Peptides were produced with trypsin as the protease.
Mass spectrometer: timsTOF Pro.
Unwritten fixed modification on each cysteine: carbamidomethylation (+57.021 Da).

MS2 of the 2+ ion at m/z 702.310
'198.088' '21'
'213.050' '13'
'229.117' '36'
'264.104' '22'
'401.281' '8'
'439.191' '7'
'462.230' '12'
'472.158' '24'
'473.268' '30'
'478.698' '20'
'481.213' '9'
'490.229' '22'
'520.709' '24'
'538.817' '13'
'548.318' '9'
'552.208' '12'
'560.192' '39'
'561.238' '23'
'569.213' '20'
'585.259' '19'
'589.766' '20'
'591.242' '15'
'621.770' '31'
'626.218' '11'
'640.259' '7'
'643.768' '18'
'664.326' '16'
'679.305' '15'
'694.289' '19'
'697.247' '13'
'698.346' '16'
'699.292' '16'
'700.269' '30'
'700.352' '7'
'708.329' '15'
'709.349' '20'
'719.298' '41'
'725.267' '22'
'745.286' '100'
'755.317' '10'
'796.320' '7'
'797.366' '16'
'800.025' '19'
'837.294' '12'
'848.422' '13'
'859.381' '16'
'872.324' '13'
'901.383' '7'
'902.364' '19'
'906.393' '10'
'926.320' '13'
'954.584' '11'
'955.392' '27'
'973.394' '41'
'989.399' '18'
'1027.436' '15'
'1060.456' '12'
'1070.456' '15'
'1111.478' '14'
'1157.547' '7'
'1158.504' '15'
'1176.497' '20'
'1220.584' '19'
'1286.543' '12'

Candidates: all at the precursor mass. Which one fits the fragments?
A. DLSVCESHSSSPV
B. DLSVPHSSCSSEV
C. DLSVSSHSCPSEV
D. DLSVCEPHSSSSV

The peptide is DLSVSSHSCPSEV (C). The b and y ion matches total 4 for A, 5 for B, 8 for C and 4 for D.

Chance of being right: 0.99
Interpreted peaks:
229.117,b_2
591.242,y_5
643.768,b_12^2
708.329,b_7-H2O
902.364,y_8
955.392,b_9-H2O
973.394,b_9
989.399,y_9
1070.456,b_10
1286.543,b_12